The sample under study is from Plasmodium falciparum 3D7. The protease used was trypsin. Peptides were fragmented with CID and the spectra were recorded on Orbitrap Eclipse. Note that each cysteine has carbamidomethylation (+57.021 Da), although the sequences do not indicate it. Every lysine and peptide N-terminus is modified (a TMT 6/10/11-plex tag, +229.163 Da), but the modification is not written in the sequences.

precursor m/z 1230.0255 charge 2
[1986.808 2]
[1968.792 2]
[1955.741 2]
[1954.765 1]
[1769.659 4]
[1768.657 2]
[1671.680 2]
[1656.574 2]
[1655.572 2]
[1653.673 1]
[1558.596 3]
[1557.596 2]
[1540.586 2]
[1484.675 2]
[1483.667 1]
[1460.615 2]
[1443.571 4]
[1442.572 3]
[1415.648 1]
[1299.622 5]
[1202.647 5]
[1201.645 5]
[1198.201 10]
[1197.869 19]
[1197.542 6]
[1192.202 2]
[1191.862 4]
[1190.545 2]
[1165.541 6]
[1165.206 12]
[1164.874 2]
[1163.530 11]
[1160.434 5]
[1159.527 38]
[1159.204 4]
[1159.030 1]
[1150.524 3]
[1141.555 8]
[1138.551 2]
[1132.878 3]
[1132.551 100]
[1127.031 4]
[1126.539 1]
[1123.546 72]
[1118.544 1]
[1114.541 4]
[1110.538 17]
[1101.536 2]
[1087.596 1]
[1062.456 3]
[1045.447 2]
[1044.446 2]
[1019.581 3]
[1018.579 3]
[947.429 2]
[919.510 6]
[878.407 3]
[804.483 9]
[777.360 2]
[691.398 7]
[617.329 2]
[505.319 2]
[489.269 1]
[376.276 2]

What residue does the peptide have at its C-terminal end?
Lysine, written K.

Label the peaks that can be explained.
y(1) = 376.276, b(2) = 489.269, y(2) = 505.319, b(3) = 617.329, y(3) = 691.398, b(4) = 777.360, y(4) = 804.483, b(5) = 878.407, y(5) = 919.510, b(6)-H3PO4 = 947.429, y(6) = 1018.579, y(6) isotope = 1019.581, b(7)-H3PO4 = 1062.456, y(7)-H3PO4 = 1087.596, b(7) = 1160.434, y(8)-H3PO4 = 1201.645, y(8)-H3PO4 isotope = 1202.647, y(8) = 1299.622, b(10)-H3PO4 = 1442.572, b(10)-H3PO4 isotope = 1443.571, y(10)-H3PO4 = 1483.667, y(10)-H3PO4 isotope = 1484.675, b(11)-H3PO4 = 1557.596, b(11)-H3PO4 isotope = 1558.596, b(11) = 1655.572, b(11) isotope = 1656.574, b(12) = 1768.657, b(12) isotope = 1769.659

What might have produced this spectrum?
* CVQCTS(+79.97)DNS(+79.97)VDIWEK | 0.98